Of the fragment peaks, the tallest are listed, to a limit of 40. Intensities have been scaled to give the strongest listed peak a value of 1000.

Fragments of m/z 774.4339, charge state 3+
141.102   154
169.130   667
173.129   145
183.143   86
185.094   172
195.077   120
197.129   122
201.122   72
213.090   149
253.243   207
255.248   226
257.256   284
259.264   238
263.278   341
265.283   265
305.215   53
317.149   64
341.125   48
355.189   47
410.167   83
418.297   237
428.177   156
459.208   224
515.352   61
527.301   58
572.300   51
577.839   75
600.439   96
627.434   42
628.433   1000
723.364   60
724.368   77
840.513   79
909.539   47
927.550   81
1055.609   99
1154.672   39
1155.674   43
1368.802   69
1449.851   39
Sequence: [TMTpro]-LPIPDSQVLTVNPALPVED, probability 99%
Modifications: a TMTpro tag on the N-terminus; Chemical formula: C99[13C]7H174N22[15N]2O33; Calculated mass: 2320.2851 Da; Intensity explained: 38%; Cleavages seen: 10 of 18; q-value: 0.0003; Observed mass: 2320.280 Da; Cleavage: one end was not made by the enzyme
Fragment annotation:
305.215 → cleaved tag
418.297 → b1
428.177 → int(PDSQ)
459.208 → y4
515.352 → b2
572.300 → y5
600.439 → a3
628.433 → b3
840.513 → b5
909.539 → b6-H2O
927.550 → b6
1055.609 → b7
1154.672 → b8
1155.674 → b8 13C
1368.802 → b10
1449.851 → b11-H2O

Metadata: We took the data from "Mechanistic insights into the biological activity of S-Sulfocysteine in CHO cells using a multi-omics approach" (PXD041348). Material from Cricetulus griseus was analysed. Sample details: run type: fraction series; strain: CHO-K1 GS; material: cells; extract: tryptic peptides, high pH reversed-phase fraction; fraction: fraction 3. Digestion: trypsin. These spectra were measured on timsTOF Pro.